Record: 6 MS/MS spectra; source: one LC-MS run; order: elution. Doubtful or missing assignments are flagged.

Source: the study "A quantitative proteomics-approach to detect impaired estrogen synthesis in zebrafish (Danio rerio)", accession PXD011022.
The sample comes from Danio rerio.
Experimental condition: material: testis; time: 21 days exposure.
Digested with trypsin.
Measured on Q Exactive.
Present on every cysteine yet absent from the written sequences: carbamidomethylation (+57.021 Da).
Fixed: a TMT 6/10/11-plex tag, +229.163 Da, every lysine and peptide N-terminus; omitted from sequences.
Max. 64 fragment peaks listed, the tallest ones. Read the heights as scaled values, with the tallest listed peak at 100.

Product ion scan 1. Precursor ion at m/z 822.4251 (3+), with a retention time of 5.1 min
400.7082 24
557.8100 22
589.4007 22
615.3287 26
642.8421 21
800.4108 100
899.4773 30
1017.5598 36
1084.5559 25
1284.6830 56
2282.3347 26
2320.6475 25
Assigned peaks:
557.81	y8++
589.40	y3
615.33	b5
642.84	y10++
800.41	b7
899.48	b8
1017.56	y7
1084.56	b10
1284.68	y10
Call: GEAGAQGVQGPP(ox)GPP(ox)GEEGKR
Est. probability: 40%
Other contenders: other, 60%

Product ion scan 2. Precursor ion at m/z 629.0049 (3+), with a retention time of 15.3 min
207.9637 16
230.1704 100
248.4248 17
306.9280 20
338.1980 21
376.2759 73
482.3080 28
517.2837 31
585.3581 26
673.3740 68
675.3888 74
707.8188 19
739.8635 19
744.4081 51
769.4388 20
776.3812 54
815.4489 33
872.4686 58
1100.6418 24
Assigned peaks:
230.17	cleaved tag
338.20	y4++
376.28	y1
517.28	b3
673.37	b5
675.39	y4
744.41	b6
815.45	b7
872.47	b8
Call: TGEVGAAGPP(ox)GAP(ox)GEK
Est. probability: 35%
Other contenders: other, 65%

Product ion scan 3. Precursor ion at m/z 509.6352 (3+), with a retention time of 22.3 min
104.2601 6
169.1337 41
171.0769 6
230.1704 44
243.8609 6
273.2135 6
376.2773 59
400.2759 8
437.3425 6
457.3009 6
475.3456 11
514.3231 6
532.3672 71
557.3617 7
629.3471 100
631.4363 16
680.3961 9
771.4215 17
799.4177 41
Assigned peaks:
171.08	int. P(ox)G
230.17	cleaved tag
376.28	y1
400.28	b2
457.30	b3
475.35	y2
514.32	b4
532.37	y3
629.35	b5
631.44	y4
771.42	a7
799.42	b7
Call: GLGGDP(ox)GPVGVK
Est. probability: 75%
Other contenders: other, 25%

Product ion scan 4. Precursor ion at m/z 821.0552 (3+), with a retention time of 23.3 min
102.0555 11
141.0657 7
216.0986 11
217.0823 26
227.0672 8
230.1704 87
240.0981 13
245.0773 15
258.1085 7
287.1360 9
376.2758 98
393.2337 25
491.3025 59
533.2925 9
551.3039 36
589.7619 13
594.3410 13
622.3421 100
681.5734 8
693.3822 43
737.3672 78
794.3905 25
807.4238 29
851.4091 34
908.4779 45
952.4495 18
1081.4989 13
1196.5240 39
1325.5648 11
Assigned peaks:
102.06	Imm-E
216.10	int. TN
217.08	int. ED-CO
227.07	int. ED-H2O
230.17	cleaved tag
240.10	int. EQ-H2O
245.08	int. ED
258.11	int. EQ
287.14	int. TNA
376.28	y1
393.23	b1
491.30	y2
533.29	b3-H2O
551.30	b3
594.34	a4
622.34	b4
693.38	y4
737.37	b5
794.39	b6
807.42	y5
851.41	b7
908.48	y6
952.45	b8
1081.50	b9
1196.52	b10
1325.56	b11
Call: YGTAN(deam)GGTEDEQVTNAMDK as its M+1 isotope
Est. probability: 90%
Other contenders: -
Modifications: deamidation on N5
Chemical formula: C96[13C]8H164N24[15N]2O40S

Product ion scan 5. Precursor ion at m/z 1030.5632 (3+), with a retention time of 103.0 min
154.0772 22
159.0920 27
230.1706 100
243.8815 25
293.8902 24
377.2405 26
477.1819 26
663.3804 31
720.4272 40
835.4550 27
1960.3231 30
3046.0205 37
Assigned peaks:
159.09	Imm-W
230.17	cleaved tag
377.24	b1
663.38	b7++
720.43	y4
835.46	y5
Call: FLFTDKDFINSPVAQADWSAK as its M+2 isotope
Est. probability: 60%
Other contenders: other, 40%

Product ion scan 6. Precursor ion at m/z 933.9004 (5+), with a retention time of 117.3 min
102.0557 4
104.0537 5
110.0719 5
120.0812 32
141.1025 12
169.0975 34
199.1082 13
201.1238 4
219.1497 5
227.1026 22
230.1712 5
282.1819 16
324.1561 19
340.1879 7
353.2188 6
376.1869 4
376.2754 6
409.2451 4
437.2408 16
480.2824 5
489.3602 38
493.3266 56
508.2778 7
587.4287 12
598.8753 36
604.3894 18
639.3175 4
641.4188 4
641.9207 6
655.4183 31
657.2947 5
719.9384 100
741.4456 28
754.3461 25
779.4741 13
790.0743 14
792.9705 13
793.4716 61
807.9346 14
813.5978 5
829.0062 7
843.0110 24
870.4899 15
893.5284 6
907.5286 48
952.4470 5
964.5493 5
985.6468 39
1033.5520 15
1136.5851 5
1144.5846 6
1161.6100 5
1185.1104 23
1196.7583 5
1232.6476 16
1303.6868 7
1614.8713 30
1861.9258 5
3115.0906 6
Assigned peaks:
102.06	Imm-E
104.05	Imm-M
110.07	Imm-H
120.08	Imm-F
141.10	int. PA-CO
169.10	int. PA
199.11	int. PT
227.10	int. PE
230.17	cleaved tag
282.18	int. PAL
324.16	int. PPE
340.19	int. PEI
353.22	int. PALA
376.19	int. EFV
376.28	y1
437.24	int. PPEI
489.36	y2
493.33	b5++
508.28	y6-H2O++
587.43	b1
598.88	b7++
604.39	y3
639.32	int. PPEIAM
655.42	b8++
657.29	int. PEIAMD
719.94	b9++
741.45	y4
790.07	y19+++
793.47	b10++
807.93	y12++
813.60	b3
843.01	b11++
870.49	y5
907.53	b12++
985.65	b5
1033.55	y6
1144.58	y7-NH3
1161.61	y7
1232.65	y8
1303.69	y9
1614.87	y12
Call: KLIGDPNLEFVEMPALAPPEIAMDPTLAAQYEHDLK as its M+1 isotope
Est. probability: 99%
Other contenders: -
Modifications: only the fixed ones
Chemical formula: C204[13C]12H342N45[15N]3O61S2